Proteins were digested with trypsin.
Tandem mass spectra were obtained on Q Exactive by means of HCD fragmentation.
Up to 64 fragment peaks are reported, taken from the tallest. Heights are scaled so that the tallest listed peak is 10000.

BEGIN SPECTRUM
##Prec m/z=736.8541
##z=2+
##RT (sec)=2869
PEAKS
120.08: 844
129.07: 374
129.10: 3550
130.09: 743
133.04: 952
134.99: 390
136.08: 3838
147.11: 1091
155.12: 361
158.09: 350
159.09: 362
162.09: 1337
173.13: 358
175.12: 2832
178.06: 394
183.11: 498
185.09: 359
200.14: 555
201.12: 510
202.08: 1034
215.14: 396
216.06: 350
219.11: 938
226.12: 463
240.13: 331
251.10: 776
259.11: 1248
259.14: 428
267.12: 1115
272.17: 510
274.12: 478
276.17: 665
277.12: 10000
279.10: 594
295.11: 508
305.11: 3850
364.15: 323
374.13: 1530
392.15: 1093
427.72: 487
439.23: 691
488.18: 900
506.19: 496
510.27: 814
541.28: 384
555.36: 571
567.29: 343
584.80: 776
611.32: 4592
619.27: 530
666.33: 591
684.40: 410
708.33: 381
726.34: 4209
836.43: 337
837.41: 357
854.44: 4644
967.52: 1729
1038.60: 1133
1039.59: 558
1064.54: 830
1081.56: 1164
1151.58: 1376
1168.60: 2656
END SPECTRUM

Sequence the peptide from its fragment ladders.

From precursor m/z 736.8541 and charge 2+, the neutral mass comes to 1471.694 Da.

y series read C-terminus first; origin at water plus a proton (19.018):
y1 175.12: +156.10 = R
y2 276.17: +101.05 = T
y3 439.23: +163.06 = Y
y4 510.27: +71.04 = A
y5 611.32: +101.05 = T
y6 726.34: +115.02 = D
y7 854.44: +128.10 = K
y8 967.52: +113.08 = L/I
y9 1081.56: +114.04 = N
y10 1168.60: +87.04 = S
End of the y ladder to MH+: 304.10 = a gap (residues unknown)

Series: b; read from: N-terminus; start: a proton (1.007):
b? 305.11: +304.10 = a gap (residues unknown)
b? 392.15: +87.04 = S
b? 506.19: +114.04 = N
b? 619.27: +113.08 = L/I

Putting the steps together: [304.10 Da]SNLKDTAYTR. This is not a full sequence. Read L as L or I.

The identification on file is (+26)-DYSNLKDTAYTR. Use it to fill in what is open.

The gap of 304.10 is (+26)-DY, calculated 304.106.
Total: 1471.694 Da calculated, 1471.694 Da from the precursor.

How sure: strong
Annotated peaks:
  136.08 imm(Y)
  158.09 y_1-NH3+
  175.12 y_1+
  202.08 int. SN
  251.10 int. YS
  259.14 y_2-NH3+
  276.17 y_2+
  277.12 a_2+
  305.11 b_2+
  364.15 a_3+
  374.13 b_3-H2O+
  392.15 b_3+
  427.72 y_7++
  439.23 y_3+
  488.18 b_4-H2O+
  506.19 b_4+
  510.27 y_4+
  541.28 y_9++
  584.80 y_10++
  611.32 y_5+
  619.27 b_5+
  666.33 y_11++
  708.33 y_6-H2O+
  726.34 y_6+
  836.43 y_7-H2O+
  837.41 y_7-NH3+
  854.44 y_7+
  967.52 y_8+
  1064.54 y_9-NH3+
  1081.56 y_9+
  1151.58 y_10-NH3+
  1168.60 y_10+